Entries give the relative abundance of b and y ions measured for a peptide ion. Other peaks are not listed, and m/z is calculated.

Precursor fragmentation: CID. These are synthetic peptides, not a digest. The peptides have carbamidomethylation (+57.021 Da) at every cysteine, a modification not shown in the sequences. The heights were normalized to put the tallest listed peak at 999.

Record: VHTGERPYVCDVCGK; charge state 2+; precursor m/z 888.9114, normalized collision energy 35
338.18 57 b(3)
364.16 416 y(3)
395.20 2 b(4)
419.18 7 y(7)^2
463.23 563 y(4)
470.74 4 b(8)^2
500.71 4 y(8)^2
520.27 10 b(9)^2
524.25 79 b(5)
549.24 4 y(9)^2
578.26 131 y(5)
600.28 43 b(10)^2
627.29 20 y(10)^2
657.80 258 b(11)^2
680.35 348 b(6)
707.33 225 b(12)^2
720.32 99 y(12)^2
738.29 369 y(6)
770.85 650 y(13)^2
777.40 25 b(7)
787.35 299 b(13)^2
815.86 361 b(14)^2
837.36 144 y(7)
839.38 283 y(14)^2
940.46 119 b(8)
1000.42 20 y(8)
1039.53 340 b(9)
1097.48 315 y(9)
1199.56 88 b(10)
1253.58 161 y(10)
1314.59 999 b(11)
1382.62 23 y(11)
1413.66 519 b(12)
1439.64 104 y(12)
1540.69 164 y(13)
1573.69 49 b(13)
1630.71 19 b(14)
1677.75 1 y(14)

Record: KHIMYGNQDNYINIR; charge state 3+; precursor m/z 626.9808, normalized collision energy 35
190.13 1 b(3)^2
255.65 10 b(4)^2
258.17 11 y(4)^2
266.16 75 b(2)
288.20 75 y(2)
337.18 9 b(5)^2
339.70 20 y(5)^2
365.69 6 b(6)^2
379.25 204 b(3)
402.25 539 y(3)
422.71 48 b(7)^2
454.24 14 y(7)^2
486.74 142 b(8)^2
510.29 251 b(4)
515.33 999 y(4)
518.26 117 y(8)^2
544.25 455 b(9)^2
575.29 102 y(9)^2
601.27 254 b(10)^2
603.80 195 y(10)^2
673.35 279 b(5)
678.39 458 y(5)
682.81 812 b(11)^2
685.33 311 y(11)^2
730.37 168 b(6)
739.35 298 b(12)^2
750.85 313 y(12)^2
792.44 439 y(6)
796.37 107 b(13)^2
807.39 120 y(13)^2
844.41 168 b(7)
852.91 90 b(14)^2
875.92 43 y(14)^2
907.46 303 y(7)
972.47 46 b(8)
1035.52 29 y(8)
1087.50 37 b(9)
1149.56 6 y(9)
1201.54 15 b(10)
1206.59 13 y(10)
1364.61 3 b(11)
1369.65 2 y(11)

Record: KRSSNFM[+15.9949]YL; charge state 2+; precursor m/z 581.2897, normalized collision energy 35
285.20 67 b(2)
287.16 6 b(5)^2
295.17 379 y(2)
360.69 20 b(6)^2
372.24 17 b(3)
434.21 224 b(7)^2
442.20 187 y(3)
459.27 32 b(4)
515.74 999 b(8)^2
517.24 30 y(8)^2
573.31 202 b(5)
589.27 25 y(4)
703.31 54 y(5)
720.38 228 b(6)
790.34 3 y(6)
867.41 525 b(7)
877.38 50 y(7)
1030.48 28 b(8)
1033.48 75 y(8)

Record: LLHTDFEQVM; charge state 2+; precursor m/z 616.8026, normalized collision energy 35
227.18 3 b(2)
249.13 85 y(2)
364.19 15 b(6)^2
364.23 15 b(3)
377.19 20 y(3)
428.71 8 b(7)^2
465.28 9 b(4)
492.74 275 b(8)^2
506.23 15 y(4)
542.28 999 b(9)^2
560.26 15 y(9)^2
580.31 21 b(5)
653.30 8 y(5)
727.38 28 b(6)
768.32 4 y(6)
856.42 54 b(7)
869.37 9 y(7)
984.48 302 b(8)
1006.43 2 y(8)
1083.55 150 b(9)
1119.51 1 y(9)

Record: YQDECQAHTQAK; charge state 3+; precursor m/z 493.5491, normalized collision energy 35
147.11 30 y(1)
173.61 1 y(3)^2
218.15 13 y(2)
292.13 117 b(2)
328.18 10 y(6)^2
346.21 18 y(3)
392.21 8 y(7)^2
407.16 85 b(3)
447.26 55 y(4)
472.22 290 y(8)^2
536.75 109 y(9)^2
567.22 12 b(9)^2
584.32 30 y(5)
594.26 999 y(10)^2
655.35 21 y(6)
658.29 114 y(11)^2
666.77 32 b(11)^2
783.41 8 y(7)
824.29 4 b(6)
943.44 4 y(8)
1032.38 1 b(8)
1072.48 1 y(9)

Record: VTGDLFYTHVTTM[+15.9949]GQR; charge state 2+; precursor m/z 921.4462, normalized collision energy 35
303.18 12 y(2)
360.20 101 y(3)
373.17 47 b(4)
473.23 47 y(8)^2
486.26 64 b(5)
507.23 83 y(4)
523.76 45 y(9)^2
567.28 12 b(10)^2
605.29 110 y(10)^2
608.28 180 y(5)
633.32 145 b(6)
668.33 9 b(12)^2
678.82 277 y(11)^2
709.33 840 y(6)
735.36 999 y(12)^2
741.85 13 b(13)^2
770.36 17 b(14)^2
792.88 61 y(13)^2
796.39 124 b(7)
808.40 514 y(7)
821.39 361 y(14)^2
834.39 33 b(15)^2
871.91 175 y(15)^2
897.44 72 b(8)
945.46 699 y(8)
1034.49 343 b(9)
1046.50 895 y(9)
1133.56 639 b(10)
1209.57 693 y(10)
1234.61 133 b(11)
1335.66 41 b(12)
1356.64 287 y(11)
1469.72 28 y(12)
1482.69 43 b(13)
1539.71 11 b(14)
1584.75 1 y(13)
1641.77 19 y(14)
1667.77 37 b(15)
1742.82 1 y(15)

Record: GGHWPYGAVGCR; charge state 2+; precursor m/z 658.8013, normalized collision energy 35
252.11 108 b(3)
310.15 4 y(6)^2
335.15 2 y(2)
392.17 45 y(3)
413.69 13 b(8)^2
438.19 270 b(4)
440.21 15 y(8)^2
463.22 1 b(9)^2
491.24 22 y(4)
533.25 76 y(9)^2
535.24 22 b(5)
562.28 13 y(5)
601.78 252 y(10)^2
619.30 52 y(6)
630.29 38 y(11)^2
698.30 20 b(6)
755.33 14 b(7)
782.36 33 y(7)
826.36 28 b(8)
879.41 999 y(8)
925.43 42 b(9)
982.45 8 b(10)
1065.49 200 y(9)
1142.48 6 b(11)